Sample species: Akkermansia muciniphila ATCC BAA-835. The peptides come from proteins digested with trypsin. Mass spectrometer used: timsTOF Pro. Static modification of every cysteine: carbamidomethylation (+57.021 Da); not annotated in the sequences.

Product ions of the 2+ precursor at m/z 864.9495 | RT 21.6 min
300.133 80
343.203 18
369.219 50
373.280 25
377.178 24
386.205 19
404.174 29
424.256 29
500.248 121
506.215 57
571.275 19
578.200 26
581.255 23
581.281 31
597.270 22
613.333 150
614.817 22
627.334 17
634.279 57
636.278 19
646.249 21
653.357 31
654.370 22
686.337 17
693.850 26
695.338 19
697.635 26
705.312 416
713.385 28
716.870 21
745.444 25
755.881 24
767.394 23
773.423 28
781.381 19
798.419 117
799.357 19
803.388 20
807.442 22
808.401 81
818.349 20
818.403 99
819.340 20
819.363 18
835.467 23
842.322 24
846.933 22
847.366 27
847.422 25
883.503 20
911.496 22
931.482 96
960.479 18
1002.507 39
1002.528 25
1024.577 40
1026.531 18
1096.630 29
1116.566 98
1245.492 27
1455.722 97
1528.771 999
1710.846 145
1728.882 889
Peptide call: ISPAMINALIAQEDSR
Est. probability: 99%
Modifications: none
Error: -1.8 ppm
Share of listed intensity explained: 73%
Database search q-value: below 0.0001
From protein: Glycosyl transferase family 51 (Amuc_2122, B2UPQ3)
Position in protein: 95-110
Organism: Akkermansia muciniphila
Neutral mass: 1727.884 Da
Residues whose order the peaks leave open: P3-A4, D14-R16
Peak annotations: b4+ (369.22), y3+ (377.18), b5+ (500.25), y4+ (506.22), b6+ (613.33), y5+ (634.28), y6+ (705.31), y14-H2O++ (755.88), b8-NH3+ (781.38), b8+ (798.42), y15++ (808.40), y7+ (818.40), a9+ (883.50), b9+ (911.50), y8+ (931.48), y9+ (1002.53), b10+ (1024.58), y10+ (1116.57), y14+ (1528.77), parent+ (1728.88)